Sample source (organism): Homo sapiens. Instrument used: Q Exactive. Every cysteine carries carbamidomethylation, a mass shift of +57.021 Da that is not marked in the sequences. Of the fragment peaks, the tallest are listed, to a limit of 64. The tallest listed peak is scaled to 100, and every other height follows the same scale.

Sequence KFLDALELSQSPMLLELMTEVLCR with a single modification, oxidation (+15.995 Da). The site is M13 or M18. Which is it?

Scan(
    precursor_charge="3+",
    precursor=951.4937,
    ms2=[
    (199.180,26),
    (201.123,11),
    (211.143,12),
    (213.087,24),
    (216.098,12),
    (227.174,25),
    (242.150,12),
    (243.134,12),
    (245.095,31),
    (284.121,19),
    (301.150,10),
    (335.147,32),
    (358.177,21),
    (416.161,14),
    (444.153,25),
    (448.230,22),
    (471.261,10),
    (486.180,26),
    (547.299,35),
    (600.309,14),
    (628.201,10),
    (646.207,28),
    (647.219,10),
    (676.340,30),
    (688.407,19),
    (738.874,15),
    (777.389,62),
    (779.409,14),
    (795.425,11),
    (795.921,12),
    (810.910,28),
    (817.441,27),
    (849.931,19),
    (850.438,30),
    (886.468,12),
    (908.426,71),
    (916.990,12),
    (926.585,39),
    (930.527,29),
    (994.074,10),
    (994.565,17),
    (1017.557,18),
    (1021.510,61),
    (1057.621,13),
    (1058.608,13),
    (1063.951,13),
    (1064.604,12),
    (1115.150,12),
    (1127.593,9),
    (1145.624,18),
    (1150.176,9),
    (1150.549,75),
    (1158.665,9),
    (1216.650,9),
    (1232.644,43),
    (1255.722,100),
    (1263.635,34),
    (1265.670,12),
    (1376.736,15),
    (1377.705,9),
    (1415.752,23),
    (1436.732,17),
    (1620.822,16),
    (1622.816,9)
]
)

M13 is the modified position, so the peptide reads KFLDALELSQSPM(ox)LLELMTEVLCR. The modification must be on M13, not on M18, to fit y7 at 908.426, y8 at 1021.510 and y9 at 1150.549.

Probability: 0.99
Peak labels: {"y2": 335.147, "y3": 448.230, "y4": 547.299, "y5": 676.340, "y6": 777.389, "y7": 908.426, "y8": 1021.510, "y9": 1150.549, "y10": 1263.635, "y11": 1376.736, "y13": 1620.822, "y13^2": 810.910, "b6": 688.407, "b7": 817.441, "b8": 930.527, "b9": 1017.557, "b10": 1145.624, "b11": 1232.644, "b13^2": 738.874, "b14^2": 795.425, "b10-H2O": 1127.593, "internal-LL-CO": 199.180, "internal-LS": 201.123, "internal-SQ": 216.098, "internal-LL": 227.174, "internal-LE": 243.134, "internal-PM(ox)": 245.095, "internal-PM(ox)L": 358.177, "internal-PM(ox)LL": 471.261, "internal-PM(ox)LLE": 600.309, "b14^2+i": 795.921}